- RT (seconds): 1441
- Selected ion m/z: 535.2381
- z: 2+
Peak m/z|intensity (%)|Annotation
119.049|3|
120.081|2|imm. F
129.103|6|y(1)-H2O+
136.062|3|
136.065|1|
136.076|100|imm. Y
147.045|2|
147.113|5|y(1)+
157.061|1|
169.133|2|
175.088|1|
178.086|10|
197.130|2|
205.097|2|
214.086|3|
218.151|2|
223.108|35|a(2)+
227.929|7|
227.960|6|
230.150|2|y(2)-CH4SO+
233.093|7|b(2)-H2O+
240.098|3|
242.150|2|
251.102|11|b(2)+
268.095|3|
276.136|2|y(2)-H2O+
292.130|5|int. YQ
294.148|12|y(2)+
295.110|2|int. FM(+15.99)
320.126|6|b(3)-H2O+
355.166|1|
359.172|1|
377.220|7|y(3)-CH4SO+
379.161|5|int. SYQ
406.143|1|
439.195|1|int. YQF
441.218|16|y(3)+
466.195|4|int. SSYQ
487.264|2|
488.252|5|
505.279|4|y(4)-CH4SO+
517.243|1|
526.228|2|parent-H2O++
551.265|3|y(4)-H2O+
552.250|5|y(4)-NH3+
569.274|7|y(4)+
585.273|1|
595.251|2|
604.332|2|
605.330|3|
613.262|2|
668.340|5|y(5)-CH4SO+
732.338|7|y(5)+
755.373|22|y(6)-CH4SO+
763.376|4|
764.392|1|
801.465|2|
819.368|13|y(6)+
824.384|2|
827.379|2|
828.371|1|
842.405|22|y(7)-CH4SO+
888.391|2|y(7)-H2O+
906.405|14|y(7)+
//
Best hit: YSSYQFM(+15.99)K - almost certain, 99%
Chemical formula: C49H68N10O15S; Monoisotopic mass: 1068.4586 Da; Error: +2.8 ppm; Matched intensity: 80%; Bond coverage: 7 of 7; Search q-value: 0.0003; Neutral mass: 1068.462 Da; Stretches of unproven order: none

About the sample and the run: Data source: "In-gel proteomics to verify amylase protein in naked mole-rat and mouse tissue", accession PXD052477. Organisms in this study: Mus musculus and Heterocephalus glaber. Experimental condition: extract: in-gel tryptic digest. Proteins were cut into peptides with trypsin. Instrument: Orbitrap Exploris 480, HCD.